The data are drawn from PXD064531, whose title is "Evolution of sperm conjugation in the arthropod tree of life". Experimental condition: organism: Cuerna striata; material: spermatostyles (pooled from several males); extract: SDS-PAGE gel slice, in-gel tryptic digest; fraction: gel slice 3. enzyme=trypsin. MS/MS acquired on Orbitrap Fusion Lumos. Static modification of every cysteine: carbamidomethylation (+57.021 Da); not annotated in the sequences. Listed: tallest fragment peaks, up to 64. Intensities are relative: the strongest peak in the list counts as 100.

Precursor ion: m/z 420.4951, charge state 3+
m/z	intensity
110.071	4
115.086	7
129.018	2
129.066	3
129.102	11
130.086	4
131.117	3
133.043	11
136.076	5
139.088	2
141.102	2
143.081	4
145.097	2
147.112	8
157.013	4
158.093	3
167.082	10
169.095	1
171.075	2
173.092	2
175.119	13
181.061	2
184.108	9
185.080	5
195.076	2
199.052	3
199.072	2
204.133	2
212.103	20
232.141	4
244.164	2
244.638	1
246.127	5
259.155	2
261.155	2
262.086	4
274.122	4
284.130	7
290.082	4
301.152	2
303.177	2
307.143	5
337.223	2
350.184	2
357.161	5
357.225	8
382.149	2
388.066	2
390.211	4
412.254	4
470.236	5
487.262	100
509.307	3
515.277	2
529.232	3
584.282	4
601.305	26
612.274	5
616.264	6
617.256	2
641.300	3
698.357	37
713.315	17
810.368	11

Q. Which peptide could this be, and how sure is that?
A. CECPPSCHGR
Match probability: 99%

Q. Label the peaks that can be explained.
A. 110.071 [imm H] | 133.043 [a1] | 158.093 [y1-NH3] | 175.119 [y1] | 232.141 [y2] | 262.086 [a2] | 290.082 [b2] | 357.161 [y6^2] | 529.232 [y4] | 616.264 [y5] | 713.315 [y6] | 810.368 [y7]

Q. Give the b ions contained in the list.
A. b2.

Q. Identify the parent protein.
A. Uncharacterized protein (g.16131, A0A1B6GRR8, Cuerna arida), residues 103 to 112.

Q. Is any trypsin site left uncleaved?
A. It has none.